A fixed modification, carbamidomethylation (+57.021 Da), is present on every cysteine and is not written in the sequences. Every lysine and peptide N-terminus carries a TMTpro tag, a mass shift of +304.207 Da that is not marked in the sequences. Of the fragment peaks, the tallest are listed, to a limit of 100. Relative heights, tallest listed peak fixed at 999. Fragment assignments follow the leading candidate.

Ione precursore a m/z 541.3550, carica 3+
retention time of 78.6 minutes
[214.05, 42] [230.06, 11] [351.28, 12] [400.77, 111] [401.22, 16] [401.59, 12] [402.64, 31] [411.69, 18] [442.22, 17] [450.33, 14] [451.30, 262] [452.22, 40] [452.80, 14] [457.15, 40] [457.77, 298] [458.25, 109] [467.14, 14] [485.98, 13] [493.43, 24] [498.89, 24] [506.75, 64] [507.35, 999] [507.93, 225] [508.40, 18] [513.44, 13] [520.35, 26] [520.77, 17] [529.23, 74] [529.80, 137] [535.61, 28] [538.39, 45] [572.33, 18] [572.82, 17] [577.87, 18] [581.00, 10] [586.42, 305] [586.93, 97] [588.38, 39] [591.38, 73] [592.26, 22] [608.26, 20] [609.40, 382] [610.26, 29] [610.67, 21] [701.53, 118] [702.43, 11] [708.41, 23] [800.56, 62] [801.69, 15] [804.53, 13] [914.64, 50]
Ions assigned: 451.30 [y1], 538.39 [y2], 609.40 [y3], 708.41 [y4], 588.38 [b3], 701.53 [b4], 800.56 [b5], 400.77 [b5^2], 914.64 [b6], 457.77 [b6^2], 507.35 [b7^2], 586.42 [b9^2], 520.35 [y2-H2O], 591.38 [y3-H2O], 452.22 [y1 M+1], 592.26 [y3-H2O M+1], 610.26 [y3 M+1], 702.43 [b4 M+1], 801.69 [b5 M+1]
Candidates, best first:
  AVLIVNVASK | 85%
  AVLLVNVASK | 15%
The sequence fits with Ile and with Leu.
Monoisotopic mass: 1621.0424 Da | Precursor error: +0.5 ppm | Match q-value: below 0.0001 | Neutral mass: 1621.043 Da

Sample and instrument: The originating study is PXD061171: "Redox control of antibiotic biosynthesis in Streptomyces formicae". The sample is from Streptomyces formicae. The sample: material: whole-cell biomass; medium: SFM agar; time: 5 days growth. The protease used was trypsin. Mass spectrometer Orbitrap Eclipse, fragmentation CID. Fragment masses are of low resolution, good to about 0.5 m/z.